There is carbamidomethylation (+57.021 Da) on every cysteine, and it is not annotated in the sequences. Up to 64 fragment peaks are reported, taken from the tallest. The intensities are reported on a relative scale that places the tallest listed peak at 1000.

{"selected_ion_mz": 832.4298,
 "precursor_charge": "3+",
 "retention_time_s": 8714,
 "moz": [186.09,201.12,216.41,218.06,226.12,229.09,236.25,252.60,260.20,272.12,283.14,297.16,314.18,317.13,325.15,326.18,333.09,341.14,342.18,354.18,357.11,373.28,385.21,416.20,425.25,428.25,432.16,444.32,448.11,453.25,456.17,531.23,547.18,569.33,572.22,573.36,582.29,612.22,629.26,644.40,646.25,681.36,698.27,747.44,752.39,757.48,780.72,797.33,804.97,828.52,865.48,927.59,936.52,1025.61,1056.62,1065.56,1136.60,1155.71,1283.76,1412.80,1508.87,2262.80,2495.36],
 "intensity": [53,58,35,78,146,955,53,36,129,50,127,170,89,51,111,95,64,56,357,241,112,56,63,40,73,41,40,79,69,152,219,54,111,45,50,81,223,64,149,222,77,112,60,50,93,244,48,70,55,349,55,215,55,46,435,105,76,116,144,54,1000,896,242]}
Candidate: [Carbamyl]-NAIDDGCVVPGAGAVEVALAEALIK
Assignment confidence: fairly high, 90%
Modifications: carbamylation on the N-terminus
Explained intensity: 63%
Cleavages seen: 16 of 24
Protein match: T-complex protein 1 subunit zeta (Cct6a, F7ELS2)
Observed mass: 2494.268 Da
Fragment annotation: 1508.87 -> y16, 229.09 -> b2, 1056.62 -> y10, 342.18 -> b3, 828.52 -> y8, 757.48 -> y7, 354.18 -> int. PGAGA, 644.40 -> y6, 927.59 -> y9, 453.25 -> int. PGAGAV, 629.26 -> b6, 226.12 -> int. PGA, 1283.76 -> y13, 260.20 -> y2, 283.14 -> int. PGAG, 1155.71 -> y11, 325.15 -> b3-NH3, 314.18 -> a3, 573.36 -> y5, 444.32 -> y4, 218.06 -> int. GC, 448.11 -> int. DDGC, 612.22 -> b6-NH3, 333.09 -> int. DGC, 385.21 -> int. ALAE, 373.28 -> y3, 186.09 -> int. GAG, 317.13 -> int. GCV, 272.12 -> int. AEA, 572.22 -> b5

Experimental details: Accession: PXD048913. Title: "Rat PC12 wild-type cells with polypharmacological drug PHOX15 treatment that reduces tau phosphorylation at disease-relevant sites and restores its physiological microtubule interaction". The sample comes from Rattus norvegicus. The study tests whether the 2-phenyloxazole compound PHOX15, which inhibits tau aggregation and the tau kinases GSK3β and Cdk5, changes protein levels and phosphorylation in neuronal cells. Neuronally differentiated rat PC12 cells were treated with PHOX15 or DMSO carrier and analysed by label-free proteomics and TiO2-enriched phosphoproteomics. Digestion protease: trypsin. Which instrument? Q Exactive.